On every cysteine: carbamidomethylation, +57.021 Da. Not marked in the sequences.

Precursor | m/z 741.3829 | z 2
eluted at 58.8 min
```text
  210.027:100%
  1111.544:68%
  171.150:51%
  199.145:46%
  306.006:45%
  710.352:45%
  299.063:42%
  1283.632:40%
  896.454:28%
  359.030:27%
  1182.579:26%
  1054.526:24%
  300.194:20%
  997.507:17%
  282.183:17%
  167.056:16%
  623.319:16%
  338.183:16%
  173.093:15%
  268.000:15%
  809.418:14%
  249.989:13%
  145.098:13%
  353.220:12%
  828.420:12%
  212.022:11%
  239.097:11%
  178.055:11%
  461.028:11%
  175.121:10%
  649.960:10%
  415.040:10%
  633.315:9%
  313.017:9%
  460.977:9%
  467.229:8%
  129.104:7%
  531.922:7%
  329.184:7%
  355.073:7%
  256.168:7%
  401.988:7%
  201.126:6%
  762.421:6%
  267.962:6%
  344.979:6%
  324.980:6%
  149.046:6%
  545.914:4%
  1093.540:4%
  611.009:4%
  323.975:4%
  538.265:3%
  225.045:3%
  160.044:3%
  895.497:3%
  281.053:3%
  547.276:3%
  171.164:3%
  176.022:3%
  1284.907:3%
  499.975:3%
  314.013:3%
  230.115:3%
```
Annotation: [(175.121, "y(1)"), (338.183, "y(2)"), (467.229, "y(3)"), (623.319, "y(5)"), (710.352, "y(6)"), (809.418, "y(7)"), (896.454, "y(8)"), (997.507, "y(9)"), (1054.526, "y(10)"), (1111.544, "y(11)"), (1182.579, "y(12)"), (1283.632, "y(13)"), (199.145, "b(2)"), (300.194, "b(3)"), (1093.540, "y(11)-H2O"), (547.276, "y(11)-H2O 2+"), (633.315, "y(13)-H2O 2+"), (282.183, "b(3)-H2O"), (353.220, "b(4)-H2O"), (171.150, "a(2)"), (145.098, "int. TA-CO"), (173.093, "int. TA"), (201.126, "int. VT"), (230.115, "int. TAG"), (329.184, "int. VTAG")]
Peptide call: VVTAGGTSVSGVEYR
Estimated confidence: near certain
Competing matches: -
Chemical formula: C63H104N18O23
Calculated monoisotopic mass: 1480.7522 Da
Precursor mass error: -0.6 ppm
Bond coverage: 12 of 14
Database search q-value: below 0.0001
Neutral mass: 1480.751 Da
Order taken from the database: G11-V12

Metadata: Proteins were cut into peptides with trypsin. These spectra were measured on Q Exactive.